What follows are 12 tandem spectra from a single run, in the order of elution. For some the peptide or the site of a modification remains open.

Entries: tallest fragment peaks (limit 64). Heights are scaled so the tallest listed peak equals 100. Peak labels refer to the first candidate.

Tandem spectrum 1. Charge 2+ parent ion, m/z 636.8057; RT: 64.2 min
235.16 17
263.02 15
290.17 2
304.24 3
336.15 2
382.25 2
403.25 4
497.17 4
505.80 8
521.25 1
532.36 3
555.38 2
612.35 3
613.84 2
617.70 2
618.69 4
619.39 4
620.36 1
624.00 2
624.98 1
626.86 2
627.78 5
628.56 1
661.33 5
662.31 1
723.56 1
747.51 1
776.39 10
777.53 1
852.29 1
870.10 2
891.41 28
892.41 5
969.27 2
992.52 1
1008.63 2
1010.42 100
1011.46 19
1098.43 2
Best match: none found

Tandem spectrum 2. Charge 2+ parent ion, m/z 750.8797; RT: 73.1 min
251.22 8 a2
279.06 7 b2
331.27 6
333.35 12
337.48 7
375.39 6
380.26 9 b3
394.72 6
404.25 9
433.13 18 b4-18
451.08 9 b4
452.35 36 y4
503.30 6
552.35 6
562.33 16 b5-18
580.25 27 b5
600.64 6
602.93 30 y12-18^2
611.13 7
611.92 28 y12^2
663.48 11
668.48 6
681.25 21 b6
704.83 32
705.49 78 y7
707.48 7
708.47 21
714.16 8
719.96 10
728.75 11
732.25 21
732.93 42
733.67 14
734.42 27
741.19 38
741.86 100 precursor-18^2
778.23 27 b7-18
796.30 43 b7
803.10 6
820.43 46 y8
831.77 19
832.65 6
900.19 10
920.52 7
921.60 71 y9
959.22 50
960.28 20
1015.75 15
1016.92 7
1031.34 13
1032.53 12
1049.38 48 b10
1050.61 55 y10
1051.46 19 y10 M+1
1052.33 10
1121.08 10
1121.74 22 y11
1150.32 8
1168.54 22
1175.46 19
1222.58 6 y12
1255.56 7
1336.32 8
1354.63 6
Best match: DYTAETDPGVLSVK(+6.02)
Certainty: near certain, 99%
Modified residues: a heavy SILAC label on K14
Precursor error: -0.2 ppm
Backbone bonds with an ion: 7 of 13
Taxon: Saccharomyces cerevisiae

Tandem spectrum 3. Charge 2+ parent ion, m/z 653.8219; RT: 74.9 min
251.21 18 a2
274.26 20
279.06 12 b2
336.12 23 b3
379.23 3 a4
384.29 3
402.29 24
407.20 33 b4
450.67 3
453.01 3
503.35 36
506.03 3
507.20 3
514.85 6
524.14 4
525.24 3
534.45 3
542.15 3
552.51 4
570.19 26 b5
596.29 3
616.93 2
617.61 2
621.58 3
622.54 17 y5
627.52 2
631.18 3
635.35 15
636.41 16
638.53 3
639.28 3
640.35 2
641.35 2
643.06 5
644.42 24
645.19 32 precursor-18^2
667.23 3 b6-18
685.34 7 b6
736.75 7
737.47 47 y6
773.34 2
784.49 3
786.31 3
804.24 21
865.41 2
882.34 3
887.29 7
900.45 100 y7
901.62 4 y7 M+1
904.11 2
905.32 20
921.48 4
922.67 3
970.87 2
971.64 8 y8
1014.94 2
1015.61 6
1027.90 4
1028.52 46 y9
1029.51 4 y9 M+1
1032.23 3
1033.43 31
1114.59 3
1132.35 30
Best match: DYGAYDLTQVR(+6.02)
Certainty: near certain, 99%
Modified residues: a heavy SILAC label on R11
Precursor error: -0.3 ppm
Backbone bonds with an ion: 5 of 10
Taxon: Saccharomyces cerevisiae

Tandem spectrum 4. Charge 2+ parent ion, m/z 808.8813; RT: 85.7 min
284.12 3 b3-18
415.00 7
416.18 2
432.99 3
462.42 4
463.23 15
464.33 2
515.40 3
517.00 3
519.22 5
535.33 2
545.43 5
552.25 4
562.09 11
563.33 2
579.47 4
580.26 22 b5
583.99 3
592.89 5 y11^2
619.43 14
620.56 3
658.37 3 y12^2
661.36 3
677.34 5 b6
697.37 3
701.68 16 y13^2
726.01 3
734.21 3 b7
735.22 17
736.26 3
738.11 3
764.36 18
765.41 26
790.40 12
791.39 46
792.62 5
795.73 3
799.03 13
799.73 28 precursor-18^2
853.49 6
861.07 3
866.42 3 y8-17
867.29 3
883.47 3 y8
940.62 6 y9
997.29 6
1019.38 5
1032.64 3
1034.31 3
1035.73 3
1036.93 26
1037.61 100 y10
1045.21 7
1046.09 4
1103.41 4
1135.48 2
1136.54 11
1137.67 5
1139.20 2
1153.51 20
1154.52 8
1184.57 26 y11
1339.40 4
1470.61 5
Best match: DVSMFPGLSNDSDVK(+6.02)
Certainty: very likely, 90%
Modified residues: a heavy SILAC label on K15
Precursor error: -0.9 ppm
Backbone bonds with an ion: 6 of 14
Taxon: Saccharomyces cerevisiae

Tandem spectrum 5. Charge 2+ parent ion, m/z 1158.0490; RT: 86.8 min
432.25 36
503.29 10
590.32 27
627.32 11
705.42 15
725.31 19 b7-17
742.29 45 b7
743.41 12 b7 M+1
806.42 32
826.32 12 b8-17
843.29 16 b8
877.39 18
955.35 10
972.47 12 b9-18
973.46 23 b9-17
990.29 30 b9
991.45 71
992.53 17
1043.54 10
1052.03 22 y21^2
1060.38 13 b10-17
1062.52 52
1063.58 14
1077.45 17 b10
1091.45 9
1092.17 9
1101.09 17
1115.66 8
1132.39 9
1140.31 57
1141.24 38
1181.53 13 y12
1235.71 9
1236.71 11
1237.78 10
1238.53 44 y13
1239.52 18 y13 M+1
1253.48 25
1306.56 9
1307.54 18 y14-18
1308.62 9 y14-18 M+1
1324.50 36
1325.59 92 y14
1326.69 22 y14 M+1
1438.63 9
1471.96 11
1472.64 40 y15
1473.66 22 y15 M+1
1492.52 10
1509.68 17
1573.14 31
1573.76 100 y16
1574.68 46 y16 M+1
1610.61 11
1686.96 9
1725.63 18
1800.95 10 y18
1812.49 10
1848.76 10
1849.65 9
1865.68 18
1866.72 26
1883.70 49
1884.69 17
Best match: DPMGNNITFSGLANATDSAPTSK(+6.02)
Certainty: very likely, 90%
Modified residues: a heavy SILAC label on K23
Precursor error: -0.4 ppm
Backbone bonds with an ion: 7 of 22
Taxon: Saccharomyces cerevisiae

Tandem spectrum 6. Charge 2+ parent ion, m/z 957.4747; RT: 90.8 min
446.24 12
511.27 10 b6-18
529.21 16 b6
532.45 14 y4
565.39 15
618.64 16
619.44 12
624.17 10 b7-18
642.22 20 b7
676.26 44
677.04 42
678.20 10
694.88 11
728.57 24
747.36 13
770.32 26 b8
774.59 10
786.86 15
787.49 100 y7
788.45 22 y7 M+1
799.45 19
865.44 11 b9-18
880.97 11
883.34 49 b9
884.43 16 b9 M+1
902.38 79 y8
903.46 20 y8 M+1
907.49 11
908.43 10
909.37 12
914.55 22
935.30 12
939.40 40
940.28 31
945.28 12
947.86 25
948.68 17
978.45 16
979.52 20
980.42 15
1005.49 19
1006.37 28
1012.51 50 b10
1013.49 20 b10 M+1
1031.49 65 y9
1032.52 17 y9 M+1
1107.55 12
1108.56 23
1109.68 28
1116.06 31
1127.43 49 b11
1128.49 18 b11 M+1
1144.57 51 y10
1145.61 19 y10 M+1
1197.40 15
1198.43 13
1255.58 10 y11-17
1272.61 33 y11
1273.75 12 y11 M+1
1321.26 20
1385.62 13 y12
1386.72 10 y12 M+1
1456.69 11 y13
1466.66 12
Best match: SDALAALQIEDPSADELR
Certainty: very likely, 90%
Modified residues: none
Precursor error: -1.5 ppm
Backbone bonds with an ion: 8 of 17

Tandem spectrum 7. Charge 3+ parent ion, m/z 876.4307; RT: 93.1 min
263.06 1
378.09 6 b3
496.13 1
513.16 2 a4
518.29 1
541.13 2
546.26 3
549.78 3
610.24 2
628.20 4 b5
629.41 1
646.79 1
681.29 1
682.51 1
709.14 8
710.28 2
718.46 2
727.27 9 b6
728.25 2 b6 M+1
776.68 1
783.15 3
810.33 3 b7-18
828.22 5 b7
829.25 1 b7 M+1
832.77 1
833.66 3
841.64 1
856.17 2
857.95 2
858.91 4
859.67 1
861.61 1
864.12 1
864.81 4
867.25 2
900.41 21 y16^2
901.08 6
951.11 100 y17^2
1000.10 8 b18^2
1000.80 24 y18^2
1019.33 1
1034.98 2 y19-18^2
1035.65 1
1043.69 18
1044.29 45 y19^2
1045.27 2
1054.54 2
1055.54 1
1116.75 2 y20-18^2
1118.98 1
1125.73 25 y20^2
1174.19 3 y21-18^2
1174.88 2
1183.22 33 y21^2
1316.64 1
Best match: DFDYSVTPEEGALVPEK(+6.02)DDTFLK(+6.02)
Certainty: very likely, 90%
Modified residues: a heavy SILAC label on K17 and a heavy SILAC label on K23
Precursor error: -1.0 ppm
Backbone bonds with an ion: 7 of 22
Taxon: Saccharomyces cerevisiae

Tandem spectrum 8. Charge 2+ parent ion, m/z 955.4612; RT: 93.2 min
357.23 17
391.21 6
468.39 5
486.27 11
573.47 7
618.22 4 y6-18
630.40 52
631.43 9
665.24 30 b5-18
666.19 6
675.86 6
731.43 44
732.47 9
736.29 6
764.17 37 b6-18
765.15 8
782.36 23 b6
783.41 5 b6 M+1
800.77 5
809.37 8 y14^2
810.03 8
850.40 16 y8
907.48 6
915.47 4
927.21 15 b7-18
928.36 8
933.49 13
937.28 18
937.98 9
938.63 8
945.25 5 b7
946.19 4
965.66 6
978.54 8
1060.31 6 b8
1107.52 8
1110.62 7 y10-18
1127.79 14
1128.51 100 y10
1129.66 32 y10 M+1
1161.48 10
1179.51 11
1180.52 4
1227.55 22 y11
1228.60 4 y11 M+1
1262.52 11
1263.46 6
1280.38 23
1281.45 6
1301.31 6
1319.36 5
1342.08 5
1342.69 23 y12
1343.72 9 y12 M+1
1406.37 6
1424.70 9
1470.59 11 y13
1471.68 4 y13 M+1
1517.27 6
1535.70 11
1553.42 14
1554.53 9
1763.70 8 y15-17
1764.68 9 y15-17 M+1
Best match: EYFQDVYDLTGSEPIK(+6.02)
Certainty: very likely, 90%
Modified residues: a heavy SILAC label on K16
Precursor error: -0.5 ppm
Backbone bonds with an ion: 7 of 15
Taxon: Saccharomyces cerevisiae

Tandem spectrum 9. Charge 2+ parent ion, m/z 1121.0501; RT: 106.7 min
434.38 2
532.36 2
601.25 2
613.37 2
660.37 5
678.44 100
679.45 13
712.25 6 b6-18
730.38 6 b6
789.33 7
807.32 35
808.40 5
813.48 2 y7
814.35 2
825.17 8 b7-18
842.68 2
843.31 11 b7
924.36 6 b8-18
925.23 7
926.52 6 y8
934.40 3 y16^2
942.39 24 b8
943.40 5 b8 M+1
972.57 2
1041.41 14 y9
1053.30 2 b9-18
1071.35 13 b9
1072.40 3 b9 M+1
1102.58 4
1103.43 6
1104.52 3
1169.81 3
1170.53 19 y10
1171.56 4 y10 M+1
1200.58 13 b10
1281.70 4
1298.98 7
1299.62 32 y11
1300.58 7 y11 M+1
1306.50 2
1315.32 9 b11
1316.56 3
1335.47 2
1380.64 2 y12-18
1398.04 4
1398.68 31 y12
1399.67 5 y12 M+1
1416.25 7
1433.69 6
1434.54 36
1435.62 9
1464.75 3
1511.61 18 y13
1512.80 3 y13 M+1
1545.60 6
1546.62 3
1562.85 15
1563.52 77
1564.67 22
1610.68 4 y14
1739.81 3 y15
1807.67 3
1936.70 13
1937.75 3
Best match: EMIQEVIVEEDLEPFEASK(+6.02)
Certainty: near certain, 99%
Modified residues: a heavy SILAC label on K19
Precursor error: -0.4 ppm
Backbone bonds with an ion: 10 of 18
Taxon: Saccharomyces cerevisiae

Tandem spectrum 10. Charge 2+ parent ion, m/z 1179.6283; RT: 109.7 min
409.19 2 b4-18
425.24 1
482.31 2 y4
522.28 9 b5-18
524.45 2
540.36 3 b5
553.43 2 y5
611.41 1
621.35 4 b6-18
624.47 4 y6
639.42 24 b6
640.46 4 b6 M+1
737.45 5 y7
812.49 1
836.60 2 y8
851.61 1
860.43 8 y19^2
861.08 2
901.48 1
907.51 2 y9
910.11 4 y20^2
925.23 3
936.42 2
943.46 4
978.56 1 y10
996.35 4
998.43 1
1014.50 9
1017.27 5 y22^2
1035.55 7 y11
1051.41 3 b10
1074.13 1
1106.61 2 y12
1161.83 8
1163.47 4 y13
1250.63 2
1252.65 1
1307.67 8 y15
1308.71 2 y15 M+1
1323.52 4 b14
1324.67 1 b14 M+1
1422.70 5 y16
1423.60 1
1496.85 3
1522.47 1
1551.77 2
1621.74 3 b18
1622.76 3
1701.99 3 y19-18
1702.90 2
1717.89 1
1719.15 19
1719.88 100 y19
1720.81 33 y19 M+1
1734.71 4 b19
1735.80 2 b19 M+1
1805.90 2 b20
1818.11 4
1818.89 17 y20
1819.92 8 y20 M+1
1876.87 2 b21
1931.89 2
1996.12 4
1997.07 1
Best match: DPITIVPAEDGSGAGAAVIAALSEK(+6.02)
Certainty: near certain, 99%
Modified residues: a heavy SILAC label on K25
Precursor error: -0.0 ppm
Backbone bonds with an ion: 15 of 24
Taxon: Saccharomyces cerevisiae

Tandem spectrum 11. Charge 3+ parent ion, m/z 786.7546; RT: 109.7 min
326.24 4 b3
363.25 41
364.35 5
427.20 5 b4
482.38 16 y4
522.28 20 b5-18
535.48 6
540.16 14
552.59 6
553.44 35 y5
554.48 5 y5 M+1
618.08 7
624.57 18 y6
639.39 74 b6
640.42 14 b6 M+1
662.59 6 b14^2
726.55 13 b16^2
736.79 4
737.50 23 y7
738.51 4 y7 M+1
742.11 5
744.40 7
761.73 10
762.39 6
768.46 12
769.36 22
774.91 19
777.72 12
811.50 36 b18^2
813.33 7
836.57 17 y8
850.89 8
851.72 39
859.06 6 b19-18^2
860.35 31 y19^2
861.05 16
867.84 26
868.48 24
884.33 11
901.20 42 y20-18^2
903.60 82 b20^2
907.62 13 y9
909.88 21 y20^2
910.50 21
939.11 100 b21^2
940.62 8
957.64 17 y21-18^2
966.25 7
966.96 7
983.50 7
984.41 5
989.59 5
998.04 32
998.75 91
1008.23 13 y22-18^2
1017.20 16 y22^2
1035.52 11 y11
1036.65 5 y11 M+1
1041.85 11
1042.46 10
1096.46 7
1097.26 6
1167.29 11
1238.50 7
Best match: DPITIVPAEDGSGAGAAVIAALSEK(+6.02)
Certainty: near certain, 99%
Modified residues: a heavy SILAC label on K25
Precursor error: -0.1 ppm
Backbone bonds with an ion: 11 of 24
Taxon: Saccharomyces cerevisiae

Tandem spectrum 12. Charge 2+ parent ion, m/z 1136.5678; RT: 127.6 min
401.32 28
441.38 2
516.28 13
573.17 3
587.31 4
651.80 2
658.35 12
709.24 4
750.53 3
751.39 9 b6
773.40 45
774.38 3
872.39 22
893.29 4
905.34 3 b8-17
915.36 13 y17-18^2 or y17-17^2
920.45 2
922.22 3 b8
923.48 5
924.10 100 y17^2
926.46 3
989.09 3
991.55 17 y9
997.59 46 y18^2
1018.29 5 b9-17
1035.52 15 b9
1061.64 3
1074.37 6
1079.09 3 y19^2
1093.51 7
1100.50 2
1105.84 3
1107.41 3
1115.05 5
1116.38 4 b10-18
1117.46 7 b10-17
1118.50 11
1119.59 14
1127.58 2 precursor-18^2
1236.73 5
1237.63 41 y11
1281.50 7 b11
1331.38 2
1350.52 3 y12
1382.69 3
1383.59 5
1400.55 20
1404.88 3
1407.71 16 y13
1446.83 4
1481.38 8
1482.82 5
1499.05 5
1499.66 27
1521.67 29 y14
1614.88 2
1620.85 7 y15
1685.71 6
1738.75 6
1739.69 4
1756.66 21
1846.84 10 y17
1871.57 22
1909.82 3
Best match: DYFPEVNGIVFLVDAADPER(+6.02)
Certainty: very likely, 90%
Modified residues: a heavy SILAC label on R20
Precursor error: +2.4 ppm
Backbone bonds with an ion: 9 of 19
Taxon: Saccharomyces cerevisiae

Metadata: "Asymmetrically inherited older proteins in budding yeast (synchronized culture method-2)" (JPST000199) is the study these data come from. Derived from Saccharomyces cerevisiae. The study seeks yeast proteins whose older copies are preferentially retained by mother cells at division, which may contribute to replicative aging. Virgin G1 cells were grown through one synchronized cycle while newly synthesized proteins were labelled with stable-isotope amino acids; mother and daughter cells were then separated and their proteomes analysed in three datasets, each fractionated. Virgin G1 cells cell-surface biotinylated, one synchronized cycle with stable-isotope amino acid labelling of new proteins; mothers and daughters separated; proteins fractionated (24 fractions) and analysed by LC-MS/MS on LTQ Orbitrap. Experimental condition: run type: fraction series; material: daughter cells; time: one synchronized cell cycle from virgin G1 cells; fraction: 1. Digestion: trypsin. Instrument: LTQ Orbitrap. Fragment m/z values are accurate only to about 0.5.